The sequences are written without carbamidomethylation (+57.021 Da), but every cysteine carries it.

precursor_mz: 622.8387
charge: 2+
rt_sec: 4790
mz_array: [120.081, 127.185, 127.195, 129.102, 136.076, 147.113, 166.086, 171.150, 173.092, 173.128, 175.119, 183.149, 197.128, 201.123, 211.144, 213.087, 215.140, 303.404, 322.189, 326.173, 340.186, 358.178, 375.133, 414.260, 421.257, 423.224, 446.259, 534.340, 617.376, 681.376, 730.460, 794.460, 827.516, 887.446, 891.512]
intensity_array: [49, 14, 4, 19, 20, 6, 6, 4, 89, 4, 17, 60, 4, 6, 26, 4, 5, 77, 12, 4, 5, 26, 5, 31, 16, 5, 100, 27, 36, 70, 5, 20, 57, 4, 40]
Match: [Gln->pyro-Glu]-QEIPIM[Oxidation]IVFR
P(correct): 99%
Chemical formula: C58H93N13O15S; Backbone bonds with an ion: 7 of 9; From protein: DNA-directed RNA polymerase subunit beta (POLR2B, A0A2B4SU15); Measured neutral mass: 1243.663 Da; Residues the ladder does not order: Q1-I3
Peak annotations: 120.081 = immonium F, 175.119 = y1, 183.149 = int IP-CO, 211.144 = int IP, 213.087 = a2, 322.189 = y2, 326.173 = a3, 340.186 = int EIP, 358.178 = int PIM[Oxidation], 414.260 = y7-CH4SO^2, 421.257 = y3, 446.259 = y7^2, 534.340 = y4, 617.376 = y5-CH4SO, 681.376 = y5, 730.460 = y6-CH4SO, 794.460 = y6, 827.516 = y7-CH4SO, 891.512 = y7

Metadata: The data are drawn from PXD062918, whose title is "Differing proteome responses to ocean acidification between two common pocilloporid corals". Organism(s): Stylophora pistillata. Proteins were subjected to digestion with trypsin. The technique used to fragment the peptides was HCD.